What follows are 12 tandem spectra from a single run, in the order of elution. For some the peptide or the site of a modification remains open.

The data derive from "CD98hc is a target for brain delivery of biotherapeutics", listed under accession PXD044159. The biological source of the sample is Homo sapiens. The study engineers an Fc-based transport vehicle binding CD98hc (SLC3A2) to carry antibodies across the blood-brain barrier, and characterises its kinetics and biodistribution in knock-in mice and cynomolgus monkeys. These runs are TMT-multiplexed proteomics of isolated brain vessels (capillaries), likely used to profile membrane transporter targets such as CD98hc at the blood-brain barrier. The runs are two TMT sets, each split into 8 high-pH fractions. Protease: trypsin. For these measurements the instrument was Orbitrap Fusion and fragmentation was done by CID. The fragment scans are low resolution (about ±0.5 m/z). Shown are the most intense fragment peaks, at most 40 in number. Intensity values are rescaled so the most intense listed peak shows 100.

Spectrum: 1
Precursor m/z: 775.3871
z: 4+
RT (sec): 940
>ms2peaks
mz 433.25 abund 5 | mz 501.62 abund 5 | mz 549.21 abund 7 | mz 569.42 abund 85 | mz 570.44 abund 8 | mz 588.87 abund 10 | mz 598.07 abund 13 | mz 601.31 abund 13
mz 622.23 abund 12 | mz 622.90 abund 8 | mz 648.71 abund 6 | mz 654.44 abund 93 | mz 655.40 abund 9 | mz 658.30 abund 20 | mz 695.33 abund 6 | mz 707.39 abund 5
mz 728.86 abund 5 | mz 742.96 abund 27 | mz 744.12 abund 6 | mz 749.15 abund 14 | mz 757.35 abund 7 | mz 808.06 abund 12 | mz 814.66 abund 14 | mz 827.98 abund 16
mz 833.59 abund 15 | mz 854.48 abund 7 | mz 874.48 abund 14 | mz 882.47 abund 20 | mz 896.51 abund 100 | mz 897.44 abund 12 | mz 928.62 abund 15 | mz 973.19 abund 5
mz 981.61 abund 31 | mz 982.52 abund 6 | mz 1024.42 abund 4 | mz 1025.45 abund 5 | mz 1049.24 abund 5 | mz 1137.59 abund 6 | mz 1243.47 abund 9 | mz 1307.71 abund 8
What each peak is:
433.25: y_2
601.31: y_4
658.30: y_5
757.35: y_6
854.48: y_7
1024.42: y_9
1137.59: y_10
569.42: y_10^2
1307.71: y_12
654.44: y_12^2
808.06: y_15^2
928.62: y_18^2
1049.24: y_21^2
728.86: y_22^3
1243.47: b_11
622.23: b_11^2
707.39: b_13^2
742.96: b_14^2
827.98: b_16^2
896.51: b_17^2
981.61: b_19^2
749.15: b_22^3
814.66: b_24^3
833.59: b_25^3
598.07: y_11^2 or b_17^3
Putative IDs:
1. [TMT6plex]-GDRGENGSP[Oxidation]GAP[Oxidation]GAP[Oxidation]GHP[Oxidation]GP[Oxidation]P[Oxidation]GPVGPAGK[TMT6plex] (likely, 65%)

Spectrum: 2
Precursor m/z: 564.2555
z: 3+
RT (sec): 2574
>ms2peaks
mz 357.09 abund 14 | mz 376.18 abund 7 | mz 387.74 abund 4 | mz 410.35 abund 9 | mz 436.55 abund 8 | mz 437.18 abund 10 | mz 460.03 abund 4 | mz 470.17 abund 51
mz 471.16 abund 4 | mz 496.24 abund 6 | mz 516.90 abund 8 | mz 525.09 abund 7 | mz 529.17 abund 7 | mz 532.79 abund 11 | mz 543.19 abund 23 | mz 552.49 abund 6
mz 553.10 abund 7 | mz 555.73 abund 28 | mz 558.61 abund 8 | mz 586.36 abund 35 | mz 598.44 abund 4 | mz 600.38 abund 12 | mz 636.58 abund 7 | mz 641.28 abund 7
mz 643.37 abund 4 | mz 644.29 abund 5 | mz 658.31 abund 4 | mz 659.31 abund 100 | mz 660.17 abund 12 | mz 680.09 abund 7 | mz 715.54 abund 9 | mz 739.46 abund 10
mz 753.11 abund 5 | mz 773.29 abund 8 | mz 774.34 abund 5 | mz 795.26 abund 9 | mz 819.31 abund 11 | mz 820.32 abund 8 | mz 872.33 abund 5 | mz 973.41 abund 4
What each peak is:
496.24: y_4
659.31: y_5
819.31: y_6
410.35: y_6^2
460.03: y_7^2
658.31: b_4
773.29: b_5
872.33: b_6
437.18: b_6^2
516.90: b_7^2
598.44: b_8^2
715.54: b_10^2
660.17: y_5 13C
774.34: b_5 13C
Putative IDs:
1. [TMT6plex]-C[Carbamidomethyl]NPGDVC[Carbamidomethyl]YYASR (likely, 80%)

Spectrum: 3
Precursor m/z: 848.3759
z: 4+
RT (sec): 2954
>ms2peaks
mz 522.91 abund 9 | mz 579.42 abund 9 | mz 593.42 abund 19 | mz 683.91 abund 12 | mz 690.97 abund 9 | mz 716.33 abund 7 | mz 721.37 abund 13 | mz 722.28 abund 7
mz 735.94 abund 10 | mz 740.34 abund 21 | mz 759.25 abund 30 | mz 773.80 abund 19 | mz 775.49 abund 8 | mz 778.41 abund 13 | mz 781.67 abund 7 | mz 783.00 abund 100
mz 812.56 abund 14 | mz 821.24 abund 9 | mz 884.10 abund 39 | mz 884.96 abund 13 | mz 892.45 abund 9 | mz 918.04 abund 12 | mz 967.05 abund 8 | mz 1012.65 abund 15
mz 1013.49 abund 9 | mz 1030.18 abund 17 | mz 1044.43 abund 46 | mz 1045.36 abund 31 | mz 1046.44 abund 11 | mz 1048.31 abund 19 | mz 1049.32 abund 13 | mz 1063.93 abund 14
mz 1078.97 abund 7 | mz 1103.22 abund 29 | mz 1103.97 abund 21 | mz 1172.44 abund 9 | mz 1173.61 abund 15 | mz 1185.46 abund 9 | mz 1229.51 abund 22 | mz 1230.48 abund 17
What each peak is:
1044.43: y_9
522.91: y_9^2
1172.44: y_11
1229.51: y_12
683.91: y_13^2
812.56: y_15^2
918.04: y_17^2
1103.22: y_20^2
735.94: y_20^3
781.67: y_21^3
716.33: b_6
1048.31: b_9
1185.46: b_10
593.42: b_10^2
778.41: b_13^2
884.10: b_15^2
1012.65: b_17^2
759.25: b_20^3
1173.61: b_21^2
783.00: b_21^3
775.49: y_21-18^3
1045.36: y_9 13C
1049.32: b_9 13C
1230.48: y_12 13C
Putative IDs:
1. [TMT6plex]-GSGVGEC[Carbamidomethyl]GDHPC[Carbamidomethyl]LPNPC[Carbamidomethyl]HGGAPC[Carbamidomethyl]QNLEAGR picked at isotope +1 (very likely, 90%)

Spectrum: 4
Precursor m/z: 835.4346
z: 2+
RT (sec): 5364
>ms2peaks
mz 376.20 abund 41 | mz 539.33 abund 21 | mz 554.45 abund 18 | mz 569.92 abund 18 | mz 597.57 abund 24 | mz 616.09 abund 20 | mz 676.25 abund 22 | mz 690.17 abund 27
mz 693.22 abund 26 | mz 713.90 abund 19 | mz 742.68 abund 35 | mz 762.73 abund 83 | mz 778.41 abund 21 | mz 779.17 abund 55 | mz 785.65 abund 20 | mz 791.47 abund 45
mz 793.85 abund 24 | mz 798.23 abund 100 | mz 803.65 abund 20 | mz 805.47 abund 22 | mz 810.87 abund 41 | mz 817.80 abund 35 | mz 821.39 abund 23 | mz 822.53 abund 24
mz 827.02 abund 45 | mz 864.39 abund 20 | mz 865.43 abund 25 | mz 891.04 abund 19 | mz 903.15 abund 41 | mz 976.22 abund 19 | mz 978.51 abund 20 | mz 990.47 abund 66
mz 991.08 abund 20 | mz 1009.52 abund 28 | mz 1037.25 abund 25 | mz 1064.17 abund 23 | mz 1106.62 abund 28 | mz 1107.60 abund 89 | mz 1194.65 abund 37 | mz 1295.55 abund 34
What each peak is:
376.20: y_1
539.33: y_2
676.25: y_3
864.39: y_5
742.68: y_10^2
693.22: b_6
778.41: a_7
865.43: a_8
Putative IDs:
1. ADLTEYLSTHYK[TMT6plex] (very likely, 90%)

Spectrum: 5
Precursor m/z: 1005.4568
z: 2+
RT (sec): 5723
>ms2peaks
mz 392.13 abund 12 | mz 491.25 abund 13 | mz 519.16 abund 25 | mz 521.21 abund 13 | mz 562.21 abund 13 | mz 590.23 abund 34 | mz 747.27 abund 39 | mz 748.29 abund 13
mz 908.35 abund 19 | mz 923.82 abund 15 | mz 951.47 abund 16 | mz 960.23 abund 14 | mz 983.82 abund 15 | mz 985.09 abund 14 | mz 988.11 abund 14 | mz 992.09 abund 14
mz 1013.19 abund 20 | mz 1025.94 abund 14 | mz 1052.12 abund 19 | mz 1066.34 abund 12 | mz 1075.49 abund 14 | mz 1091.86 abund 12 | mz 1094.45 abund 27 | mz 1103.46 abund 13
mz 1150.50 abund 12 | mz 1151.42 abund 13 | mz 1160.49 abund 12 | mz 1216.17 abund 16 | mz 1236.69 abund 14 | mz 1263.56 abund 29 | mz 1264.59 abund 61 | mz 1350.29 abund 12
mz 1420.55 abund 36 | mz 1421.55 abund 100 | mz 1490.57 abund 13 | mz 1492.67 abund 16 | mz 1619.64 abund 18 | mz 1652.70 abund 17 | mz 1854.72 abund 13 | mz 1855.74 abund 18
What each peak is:
392.13: y_3
521.21: y_4
747.27: y_6
1103.46: y_9
1420.55: y_12
519.16: b_2
590.23: b_3
1150.50: b_8
1263.56: b_9
1075.49: b_7-18
491.25: a_2
562.21: a_3
748.29: y_6 13C
Putative IDs:
1. [TMT6plex]-EC[Carbamidomethyl]APGYWGLPEQ[Deamidated]GC[Carbamidomethyl]R (very likely, 95%)

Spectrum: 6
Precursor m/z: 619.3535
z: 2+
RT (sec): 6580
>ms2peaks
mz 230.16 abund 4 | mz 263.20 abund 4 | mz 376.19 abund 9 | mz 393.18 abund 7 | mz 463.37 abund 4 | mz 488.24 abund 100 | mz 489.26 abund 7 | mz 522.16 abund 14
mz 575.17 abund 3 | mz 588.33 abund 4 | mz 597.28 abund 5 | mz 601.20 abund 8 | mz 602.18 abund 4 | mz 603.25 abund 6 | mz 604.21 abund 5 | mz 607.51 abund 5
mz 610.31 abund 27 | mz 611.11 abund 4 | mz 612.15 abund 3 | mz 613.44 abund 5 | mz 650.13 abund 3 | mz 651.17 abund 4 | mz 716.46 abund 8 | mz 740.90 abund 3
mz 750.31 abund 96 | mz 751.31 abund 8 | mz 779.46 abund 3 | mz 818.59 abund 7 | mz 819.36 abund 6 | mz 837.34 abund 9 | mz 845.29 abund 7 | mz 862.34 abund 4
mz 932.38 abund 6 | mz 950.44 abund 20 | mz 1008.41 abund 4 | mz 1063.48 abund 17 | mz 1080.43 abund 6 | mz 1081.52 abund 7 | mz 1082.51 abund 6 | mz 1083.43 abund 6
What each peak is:
488.24: y_4
603.25: y_5
716.46: y_6
393.18: b_1
522.16: b_2
750.31: b_4
837.34: b_5
950.44: b_6
1063.48: b_7
932.38: b_6-18
610.31: precursor-18^2
489.26: y_4 13C
751.31: b_4 13C
Putative IDs:
1. [TMT6plex]-YEIN[Deamidated]SLIR (near certain, 99%)

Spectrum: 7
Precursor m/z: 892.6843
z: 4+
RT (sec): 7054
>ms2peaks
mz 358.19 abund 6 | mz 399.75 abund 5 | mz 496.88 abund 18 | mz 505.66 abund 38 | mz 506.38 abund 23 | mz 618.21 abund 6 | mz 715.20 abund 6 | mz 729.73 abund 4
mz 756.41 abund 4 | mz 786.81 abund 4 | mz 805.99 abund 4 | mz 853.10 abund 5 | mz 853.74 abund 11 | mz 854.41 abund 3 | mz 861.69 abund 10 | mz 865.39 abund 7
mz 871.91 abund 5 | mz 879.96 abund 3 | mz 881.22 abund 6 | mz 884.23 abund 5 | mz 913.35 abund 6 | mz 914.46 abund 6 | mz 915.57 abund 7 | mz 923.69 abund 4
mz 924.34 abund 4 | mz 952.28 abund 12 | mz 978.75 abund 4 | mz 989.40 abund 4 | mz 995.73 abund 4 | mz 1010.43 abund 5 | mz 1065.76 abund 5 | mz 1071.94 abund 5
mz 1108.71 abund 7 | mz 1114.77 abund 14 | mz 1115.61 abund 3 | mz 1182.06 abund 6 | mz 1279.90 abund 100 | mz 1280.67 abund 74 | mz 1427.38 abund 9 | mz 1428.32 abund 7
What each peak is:
618.21: y_5
715.20: y_6
913.35: y_8
1010.43: y_9
505.66: y_9^2
952.28: y_23^3
861.69: b_12^2
1182.06: b_18^2
1279.90: b_20^2
853.74: b_20^3
1427.38: b_23^2
496.88: y_9-18^2
Putative IDs:
1. NLEEVEFC[Carbamidomethyl]VEDK[TMT6plex]PGTHFTPVPPTPPDAC[Carbamidomethyl]R (very likely, 90%)

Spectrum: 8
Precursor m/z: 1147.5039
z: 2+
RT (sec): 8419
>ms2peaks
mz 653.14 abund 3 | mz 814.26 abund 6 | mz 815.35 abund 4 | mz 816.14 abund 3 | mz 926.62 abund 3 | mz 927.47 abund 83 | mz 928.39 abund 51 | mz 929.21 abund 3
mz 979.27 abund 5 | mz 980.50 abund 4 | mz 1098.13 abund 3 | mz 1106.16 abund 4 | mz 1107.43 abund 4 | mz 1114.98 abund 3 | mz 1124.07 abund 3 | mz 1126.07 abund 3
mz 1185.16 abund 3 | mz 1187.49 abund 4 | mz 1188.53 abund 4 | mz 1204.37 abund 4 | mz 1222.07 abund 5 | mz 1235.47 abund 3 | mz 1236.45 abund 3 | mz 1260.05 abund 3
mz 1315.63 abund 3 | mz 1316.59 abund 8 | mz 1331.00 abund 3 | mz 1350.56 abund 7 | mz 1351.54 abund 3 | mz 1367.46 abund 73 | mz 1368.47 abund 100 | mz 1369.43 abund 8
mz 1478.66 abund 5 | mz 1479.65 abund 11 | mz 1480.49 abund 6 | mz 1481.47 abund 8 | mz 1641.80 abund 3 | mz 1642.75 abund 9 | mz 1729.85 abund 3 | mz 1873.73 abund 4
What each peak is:
653.14: y_6
979.27: y_8
1107.43: y_9
1367.46: y_11
814.26: b_5
927.47: b_6
1187.49: b_8
1315.63: b_9
1478.66: b_10
1641.80: b_11
1350.56: y_11-17
928.39: b_6 13C
1351.54: y_11-17 13C
Putative IDs:
1. [TMT6plex]-EDGPWIPYQYYSGSC[Carbamidomethyl]EN (very likely, 90%)

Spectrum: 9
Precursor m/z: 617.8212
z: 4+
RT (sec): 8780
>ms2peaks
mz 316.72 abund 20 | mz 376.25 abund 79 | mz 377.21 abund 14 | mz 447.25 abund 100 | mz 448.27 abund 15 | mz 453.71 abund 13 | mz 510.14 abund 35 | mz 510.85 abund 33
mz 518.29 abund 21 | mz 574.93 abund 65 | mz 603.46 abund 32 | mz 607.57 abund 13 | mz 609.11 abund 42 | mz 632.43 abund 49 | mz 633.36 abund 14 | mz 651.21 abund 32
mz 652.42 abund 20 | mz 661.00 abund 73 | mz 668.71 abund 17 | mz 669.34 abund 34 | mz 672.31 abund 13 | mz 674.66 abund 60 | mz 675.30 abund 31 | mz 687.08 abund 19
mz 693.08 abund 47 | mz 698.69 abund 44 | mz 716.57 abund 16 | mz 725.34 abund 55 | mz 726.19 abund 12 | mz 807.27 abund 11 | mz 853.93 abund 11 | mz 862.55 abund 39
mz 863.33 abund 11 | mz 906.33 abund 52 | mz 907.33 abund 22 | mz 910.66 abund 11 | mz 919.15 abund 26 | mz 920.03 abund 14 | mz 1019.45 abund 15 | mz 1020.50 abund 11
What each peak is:
376.25: y_1
518.29: y_7^2
574.93: y_8^2
447.25: b_4
661.00: b_11^2
453.71: b_9^2 or y_6^2
906.33: b_9 or y_6
377.21: y_1 13C
448.27: b_4 13C
Putative IDs:
1. EDSDM[Oxidation]LAAGGK[TMT6plex]IESNLESK[TMT6plex] (long shot, 30%)

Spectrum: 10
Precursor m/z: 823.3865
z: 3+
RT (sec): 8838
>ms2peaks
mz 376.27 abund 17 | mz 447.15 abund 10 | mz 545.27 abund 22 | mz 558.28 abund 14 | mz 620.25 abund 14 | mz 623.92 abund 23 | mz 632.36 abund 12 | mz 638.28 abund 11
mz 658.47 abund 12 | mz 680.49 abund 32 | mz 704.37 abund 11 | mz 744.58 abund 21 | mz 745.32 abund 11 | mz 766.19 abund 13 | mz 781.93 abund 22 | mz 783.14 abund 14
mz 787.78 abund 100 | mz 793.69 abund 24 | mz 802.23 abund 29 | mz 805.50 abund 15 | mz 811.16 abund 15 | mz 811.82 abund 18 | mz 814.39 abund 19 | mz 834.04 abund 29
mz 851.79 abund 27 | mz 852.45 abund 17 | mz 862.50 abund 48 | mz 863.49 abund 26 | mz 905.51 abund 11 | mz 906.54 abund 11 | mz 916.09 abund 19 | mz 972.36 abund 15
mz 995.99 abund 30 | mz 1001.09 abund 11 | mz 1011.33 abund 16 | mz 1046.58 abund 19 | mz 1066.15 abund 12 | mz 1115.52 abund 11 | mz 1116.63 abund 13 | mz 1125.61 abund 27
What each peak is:
638.28: y_6
766.19: y_7
704.37: b_5
905.51: b_8
1115.52: b_10
623.92: b_11^2
680.49: b_12^2
916.09: b_16^2
995.99: b_17^2
1046.58: b_18^2
1125.61: b_20^2
620.25: y_6-18
1066.15: b_19-18^2
1116.63: b_20-18^2
558.28: b_4-18 or b_10^2
Putative IDs:
1. [TMT6plex]-AAFGQGSGPIMLDEVQC[Carbamidomethyl]TGTEA (toss-up, 60%)

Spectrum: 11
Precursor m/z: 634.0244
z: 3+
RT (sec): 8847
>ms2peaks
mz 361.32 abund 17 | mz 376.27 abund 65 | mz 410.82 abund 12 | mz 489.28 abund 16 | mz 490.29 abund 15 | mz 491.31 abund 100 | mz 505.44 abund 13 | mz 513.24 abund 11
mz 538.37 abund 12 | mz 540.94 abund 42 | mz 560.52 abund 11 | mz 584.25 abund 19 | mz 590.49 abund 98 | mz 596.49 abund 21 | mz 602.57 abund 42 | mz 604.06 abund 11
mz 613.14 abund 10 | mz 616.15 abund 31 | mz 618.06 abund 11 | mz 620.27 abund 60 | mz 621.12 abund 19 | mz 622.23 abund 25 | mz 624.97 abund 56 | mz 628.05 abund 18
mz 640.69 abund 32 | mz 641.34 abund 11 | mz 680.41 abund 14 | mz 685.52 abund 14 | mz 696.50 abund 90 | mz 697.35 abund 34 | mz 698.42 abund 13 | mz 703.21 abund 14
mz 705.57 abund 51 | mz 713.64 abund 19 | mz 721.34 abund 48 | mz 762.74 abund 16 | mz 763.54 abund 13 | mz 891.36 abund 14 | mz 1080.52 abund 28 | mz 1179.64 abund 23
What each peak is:
376.27: y_1
491.31: y_2
620.27: y_3
721.34: y_4
361.32: y_4^2
410.82: y_5^2
891.36: y_6
538.37: y_8^2
602.57: y_9^2
513.24: b_5
584.25: b_6
505.44: b_10^2
1080.52: b_11
540.94: b_11^2
1179.64: b_12
590.49: b_12^2
640.69: b_13^2
705.57: b_14^2
762.74: b_15^2
685.52: y_11-18^2
680.41: b_7-17
696.50: b_14-18^2
628.05: precursor-18^3
621.12: y_3 13C
Putative IDs:
1. VADNLAIQLAAVTEDK[TMT6plex] (near certain, 99%)

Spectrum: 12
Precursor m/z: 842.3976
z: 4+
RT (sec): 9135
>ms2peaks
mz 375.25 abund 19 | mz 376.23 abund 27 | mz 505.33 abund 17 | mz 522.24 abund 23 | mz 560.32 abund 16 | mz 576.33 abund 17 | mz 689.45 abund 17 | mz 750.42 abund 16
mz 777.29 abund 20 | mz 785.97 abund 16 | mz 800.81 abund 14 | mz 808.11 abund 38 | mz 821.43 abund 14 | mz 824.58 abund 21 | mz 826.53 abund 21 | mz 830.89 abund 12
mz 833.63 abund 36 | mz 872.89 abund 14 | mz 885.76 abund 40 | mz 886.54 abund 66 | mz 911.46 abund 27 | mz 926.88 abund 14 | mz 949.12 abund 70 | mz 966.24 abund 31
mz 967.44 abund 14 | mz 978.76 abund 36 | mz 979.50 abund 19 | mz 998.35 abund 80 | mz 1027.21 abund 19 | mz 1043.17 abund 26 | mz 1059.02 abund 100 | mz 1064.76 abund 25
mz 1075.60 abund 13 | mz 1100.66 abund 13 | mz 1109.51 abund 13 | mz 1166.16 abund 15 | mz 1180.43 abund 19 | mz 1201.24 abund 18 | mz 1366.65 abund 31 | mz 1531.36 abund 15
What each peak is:
375.25: y_3
522.24: y_4
750.42: y_6
966.24: y_8
885.76: b_13^2
978.76: b_15^2
1043.17: b_16^2
1100.66: b_17^2
Putative IDs:
1. [TMT6plex]-ALVLDC[Carbamidomethyl]HYPEDEVGQEDEAESDIFSIR picked at isotope +1 (likely, 80%)